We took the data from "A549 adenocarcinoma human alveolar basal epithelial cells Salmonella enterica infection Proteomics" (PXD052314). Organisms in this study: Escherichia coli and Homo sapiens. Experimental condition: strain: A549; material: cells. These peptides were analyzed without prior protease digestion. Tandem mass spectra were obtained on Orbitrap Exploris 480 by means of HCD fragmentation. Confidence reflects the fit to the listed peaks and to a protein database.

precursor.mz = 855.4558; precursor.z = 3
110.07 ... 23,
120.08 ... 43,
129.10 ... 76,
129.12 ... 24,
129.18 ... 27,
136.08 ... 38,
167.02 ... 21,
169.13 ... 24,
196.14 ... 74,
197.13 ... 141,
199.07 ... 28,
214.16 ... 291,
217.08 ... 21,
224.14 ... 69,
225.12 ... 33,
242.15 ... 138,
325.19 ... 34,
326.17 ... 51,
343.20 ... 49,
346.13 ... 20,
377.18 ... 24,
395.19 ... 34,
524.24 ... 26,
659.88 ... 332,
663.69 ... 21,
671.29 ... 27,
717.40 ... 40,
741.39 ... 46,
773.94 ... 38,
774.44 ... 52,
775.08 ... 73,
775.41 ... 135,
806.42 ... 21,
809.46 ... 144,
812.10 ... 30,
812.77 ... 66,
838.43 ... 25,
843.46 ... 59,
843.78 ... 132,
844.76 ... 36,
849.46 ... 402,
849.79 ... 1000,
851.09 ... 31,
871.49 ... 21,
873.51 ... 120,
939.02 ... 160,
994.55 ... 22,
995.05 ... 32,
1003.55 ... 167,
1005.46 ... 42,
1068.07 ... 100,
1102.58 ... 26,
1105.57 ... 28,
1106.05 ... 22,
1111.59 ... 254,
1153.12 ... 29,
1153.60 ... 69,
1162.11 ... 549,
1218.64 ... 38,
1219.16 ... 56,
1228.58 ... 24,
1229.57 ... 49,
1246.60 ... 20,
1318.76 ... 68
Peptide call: QLTSEEMKAIDGLNRNVRYLTL 99%
Modified residues: none | Calculated monoisotopic mass: 2563.3428 Da | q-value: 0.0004 | Measured neutral mass: 2563.346 Da | Order taken from the database: G12-L22
Peak assignments: 136.08 (Y immonium), 199.07 (internal SE-H2O), 214.16 (a2), 217.08 (internal SE), 224.14 (b2-H2O), 225.12 (b2-NH3), 242.15 (b2), 325.19 (b3-H2O), 326.17 (b3-NH3), 343.20 (b3), 346.13 (internal SEE), 659.88 (y11^2), 671.29 (b6-NH3), 717.40 (y12^2), 741.39 (y19^3), 773.94 (y13^2), 774.44 (y13^2 13C), 775.08 (y20^3), 775.41 (y20^3 13C), 809.46 (y14^2), 812.77 (y21^3), 849.79 (precursor-NH3^3), 873.51 (y15^2), 939.02 (y16^2), 994.55 (y17-H2O^2), 995.05 (y17-H2O^2 13C), 1003.55 (y17^2), 1068.07 (y18^2), 1102.58 (y19-H2O^2), 1111.59 (y19^2), 1153.60 (y20-NH3^2), 1162.11 (y20^2), 1229.57 (b11-NH3), 1246.60 (b11), 1318.76 (y11)